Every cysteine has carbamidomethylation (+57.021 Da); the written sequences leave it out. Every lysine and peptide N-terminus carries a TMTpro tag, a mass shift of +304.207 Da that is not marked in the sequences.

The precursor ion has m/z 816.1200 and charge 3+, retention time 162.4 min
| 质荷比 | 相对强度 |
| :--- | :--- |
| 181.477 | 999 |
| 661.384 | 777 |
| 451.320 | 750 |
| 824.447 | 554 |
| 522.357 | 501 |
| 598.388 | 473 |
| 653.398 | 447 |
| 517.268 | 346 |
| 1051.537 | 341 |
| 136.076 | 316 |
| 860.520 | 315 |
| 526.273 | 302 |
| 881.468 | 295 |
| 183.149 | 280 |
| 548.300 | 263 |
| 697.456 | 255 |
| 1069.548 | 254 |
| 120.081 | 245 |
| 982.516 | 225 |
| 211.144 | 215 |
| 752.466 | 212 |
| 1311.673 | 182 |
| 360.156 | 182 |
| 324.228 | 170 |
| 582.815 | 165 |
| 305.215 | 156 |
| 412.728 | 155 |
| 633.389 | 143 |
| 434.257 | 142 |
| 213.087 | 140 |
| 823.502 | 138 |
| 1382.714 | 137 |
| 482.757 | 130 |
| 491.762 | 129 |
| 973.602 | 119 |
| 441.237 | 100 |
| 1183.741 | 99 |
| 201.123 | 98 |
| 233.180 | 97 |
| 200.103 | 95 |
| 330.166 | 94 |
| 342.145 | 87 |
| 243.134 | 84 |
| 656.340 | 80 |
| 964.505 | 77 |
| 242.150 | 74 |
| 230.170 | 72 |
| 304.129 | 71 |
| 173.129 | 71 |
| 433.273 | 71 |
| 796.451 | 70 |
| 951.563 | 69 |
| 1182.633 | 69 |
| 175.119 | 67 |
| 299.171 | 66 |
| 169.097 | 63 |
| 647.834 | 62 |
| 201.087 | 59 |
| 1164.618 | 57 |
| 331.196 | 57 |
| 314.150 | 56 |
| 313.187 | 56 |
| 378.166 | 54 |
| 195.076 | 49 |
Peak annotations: y1 +K 451.32, y2 +A 522.36, y3 +M 653.40, y4 +V 752.47, y5 +A 823.50, y6 +Q 951.56, b1 +E 434.26, b2 +N 548.30, b3 +L 661.38, b4 +Y 824.45, b5 +G 881.47, b6 +T 982.52, b7 +S 1069.55, b8 +L 1182.63, b9 +E 1311.67, b10 +A 1382.71, b6-H2O 964.51, b7-H2O 1051.54, b8-H2O 1164.62, a3 633.39, a4 796.45, int SL-CO 173.13, int QA 200.10, int EA 201.09, int SL 201.12, int IQ 242.15, int LE 243.13, int QAV 299.17, int AIQ 313.19, int SLE 330.17, immonium Y 136.08, tag ion 305.22
Sequence: ENLYGTSLEAIQAVMAK
Match confidence: very strong
Lower-ranked matches: none in contention
Mods: only the fixed ones
Chemical formula: C96[13C]14H182N22[15N]4O33S
Calculated mass: 2445.3434 Da
Precursor error: -2.2 ppm
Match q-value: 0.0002

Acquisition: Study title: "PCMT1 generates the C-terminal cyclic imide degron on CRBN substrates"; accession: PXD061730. Species in the dataset: Homo sapiens and Mus musculus. Experimental condition: run type: fraction series; material: hippocampus; tmt channels: wild type and Crbn knockout mice (4 each); fraction: 4. Protease used: trypsin. Spectra from Orbitrap Eclipse, fragmentation method HCD.